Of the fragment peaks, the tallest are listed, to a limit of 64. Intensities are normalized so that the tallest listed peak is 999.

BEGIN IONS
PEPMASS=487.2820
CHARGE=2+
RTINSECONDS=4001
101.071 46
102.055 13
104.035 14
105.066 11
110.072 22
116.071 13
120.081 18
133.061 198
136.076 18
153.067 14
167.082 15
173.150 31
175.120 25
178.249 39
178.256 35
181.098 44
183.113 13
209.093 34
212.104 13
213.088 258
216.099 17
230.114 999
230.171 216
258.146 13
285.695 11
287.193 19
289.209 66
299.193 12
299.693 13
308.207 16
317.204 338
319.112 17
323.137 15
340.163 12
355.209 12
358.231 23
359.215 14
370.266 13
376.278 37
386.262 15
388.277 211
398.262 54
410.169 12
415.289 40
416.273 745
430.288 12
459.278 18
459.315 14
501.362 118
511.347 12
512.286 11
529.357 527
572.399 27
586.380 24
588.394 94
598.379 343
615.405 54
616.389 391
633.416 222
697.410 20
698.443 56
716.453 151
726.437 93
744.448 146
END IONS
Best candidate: [TMT6plex]-SVLSQPN
Confidence: secure, 99%
Mods: a TMT 6/10/11-plex tag on the N-terminus
Chemical formula: C39[13C]4H73N10[15N]O14
Error: +5.3 ppm
Explained intensity: 82%
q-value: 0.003
From protein: Succinate--CoA ligase (ADP-forming) (Dhaf_3089, B8G051)
Protein positions: 312-318
Observed mass: 972.549 Da
Ion assignments: 101.071 immonium Q | 133.061 y1 | 212.104 y2-H2O | 213.088 y2-NH3 | 216.099 internal SQ | 230.114 y2 | 230.171 intact tag | 289.209 a1 | 317.204 b1 | 340.163 y3-H2O | 388.277 a2 | 398.262 b2-H2O | 416.273 b2 | 501.362 a3 | 511.347 b3-H2O | 529.357 b3 | 588.394 a4 | 598.379 b4-H2O | 616.389 b4 | 716.453 a5 | 726.437 b5-H2O | 744.448 b5

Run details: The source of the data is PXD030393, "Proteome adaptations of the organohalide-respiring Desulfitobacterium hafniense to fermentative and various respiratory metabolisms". organism=Desulfitobacterium hafniense DCB-2. Conditions of this sample: strain: DCB-2; material: cells; extract: OFF-Gel peptide fraction; fraction: 03. Protease: trypsin. Fragmentation was carried out by HCD, with Orbitrap Fusion Lumos as the instrument.